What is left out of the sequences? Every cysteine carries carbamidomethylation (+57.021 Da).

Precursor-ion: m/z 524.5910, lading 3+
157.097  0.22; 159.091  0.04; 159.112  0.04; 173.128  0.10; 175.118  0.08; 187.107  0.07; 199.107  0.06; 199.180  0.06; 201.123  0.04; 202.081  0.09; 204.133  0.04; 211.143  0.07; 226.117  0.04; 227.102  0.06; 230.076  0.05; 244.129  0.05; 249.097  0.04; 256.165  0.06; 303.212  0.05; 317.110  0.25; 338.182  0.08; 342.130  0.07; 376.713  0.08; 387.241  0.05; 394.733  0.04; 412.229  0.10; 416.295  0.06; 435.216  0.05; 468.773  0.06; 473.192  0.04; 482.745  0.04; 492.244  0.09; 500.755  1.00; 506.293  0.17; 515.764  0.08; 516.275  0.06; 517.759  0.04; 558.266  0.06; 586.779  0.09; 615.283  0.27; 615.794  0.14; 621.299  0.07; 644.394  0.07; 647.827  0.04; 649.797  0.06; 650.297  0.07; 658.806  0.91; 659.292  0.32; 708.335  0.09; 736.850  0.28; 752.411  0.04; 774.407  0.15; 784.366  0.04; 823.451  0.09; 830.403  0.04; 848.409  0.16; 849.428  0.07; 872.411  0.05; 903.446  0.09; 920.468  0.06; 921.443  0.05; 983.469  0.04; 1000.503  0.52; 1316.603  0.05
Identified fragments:
303.212 → y2
416.295 → y3
774.407 → y6
903.446 → y7
1000.503 → y8
500.755 → y8^2
558.266 → y9^2
586.779 → y10^2
615.283 → y11^2
1316.603 → y12
658.806 → y12^2
708.335 → y13^2
736.850 → y14^2
157.097 → b2
256.165 → b3
983.469 → y8-NH3
492.244 → y8-NH3^2
649.797 → y12-H2O^2
650.297 → y12-NH3^2
159.112 → int. VS-CO
187.107 → int. VS
199.107 → int. PE-CO
202.081 → int. SGG
226.117 → int. GVS-H2O
227.102 → int. PE
230.076 → int. DN
244.129 → int. GVS
317.110 → int. SGGD
342.130 → int. DPE
Proposed sequence: VGVSGGDPEDNEIRK
Assignment confidence: near certain
Elemental formula: C64H106N20O26; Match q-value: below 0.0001

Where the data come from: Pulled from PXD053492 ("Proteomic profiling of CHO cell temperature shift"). Origin (species): Cricetulus griseus. The sample: strain: CHO-K1 (monoclonal antibody producing); material: cells; medium: SFM-II; treatment: 37 °C (no shift). Proteolysis was carried out with trypsin. Instrument used: Orbitrap Eclipse. Fragmentation used: HCD.